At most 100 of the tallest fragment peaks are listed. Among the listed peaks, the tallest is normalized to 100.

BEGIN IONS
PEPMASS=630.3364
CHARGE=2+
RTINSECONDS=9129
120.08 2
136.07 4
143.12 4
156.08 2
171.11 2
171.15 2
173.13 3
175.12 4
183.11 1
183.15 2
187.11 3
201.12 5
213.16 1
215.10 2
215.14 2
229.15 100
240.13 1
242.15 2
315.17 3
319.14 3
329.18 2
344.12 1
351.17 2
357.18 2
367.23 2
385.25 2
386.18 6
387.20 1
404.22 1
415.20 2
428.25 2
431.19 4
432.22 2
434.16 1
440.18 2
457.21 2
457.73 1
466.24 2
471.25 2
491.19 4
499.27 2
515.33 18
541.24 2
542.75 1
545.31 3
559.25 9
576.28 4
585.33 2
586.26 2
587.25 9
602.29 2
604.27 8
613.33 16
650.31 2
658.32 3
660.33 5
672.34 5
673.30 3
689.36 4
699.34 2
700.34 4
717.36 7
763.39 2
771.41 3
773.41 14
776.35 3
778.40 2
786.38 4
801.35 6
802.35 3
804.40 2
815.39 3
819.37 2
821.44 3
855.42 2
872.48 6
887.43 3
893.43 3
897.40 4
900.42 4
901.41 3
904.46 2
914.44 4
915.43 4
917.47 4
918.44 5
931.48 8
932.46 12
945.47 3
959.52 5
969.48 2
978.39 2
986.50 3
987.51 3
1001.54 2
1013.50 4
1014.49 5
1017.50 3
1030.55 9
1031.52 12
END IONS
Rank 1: IGDGNFISQVPL (99%)
Calculated mass: 1258.6558 Da
Precursor error: +2.0 ppm
Explained intensity: 47%
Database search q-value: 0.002
Neutral mass: 1258.658 Da
Cleavage: one end was not made by the enzyme
What each peak is: y2+ 229.15, b2+ 171.11, b5+ 457.21, b6+ 604.27, b7+ 717.36, b8+ 804.40, b9+ 932.46, b10+ 1031.52, b5-NH3+ 440.18, b6-H2O+ 586.26, b6-NH3+ 587.25, b7-H2O+ 699.34, b7-NH3+ 700.34, b8-H2O+ 786.38, b9-H2O+ 914.44, b9-NH3+ 915.43, b10-H2O+ 1013.50, b10-NH3+ 1014.49, a2+ 143.12, a6+ 576.28, a7+ 689.36, a9+ 904.46, int IS-CO 173.13, int IS-H2O 183.11, int IS 201.12, int SQV 315.17, int GNF 319.14, int ISQ 329.18, int ISQV 428.25, immonium F 120.08

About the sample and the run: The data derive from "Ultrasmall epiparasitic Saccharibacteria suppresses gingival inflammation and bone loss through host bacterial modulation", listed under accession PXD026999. Taxonomy: Schaalia odontolytica. Conditions of this sample: material: cell wall; medium: brain heart infusion (BHI) broth; time: 24 h growth; extract: mutanolysin-released cell wall proteins. Digestion protease: trypsin. The experiment used Orbitrap Fusion as its mass spectrometer.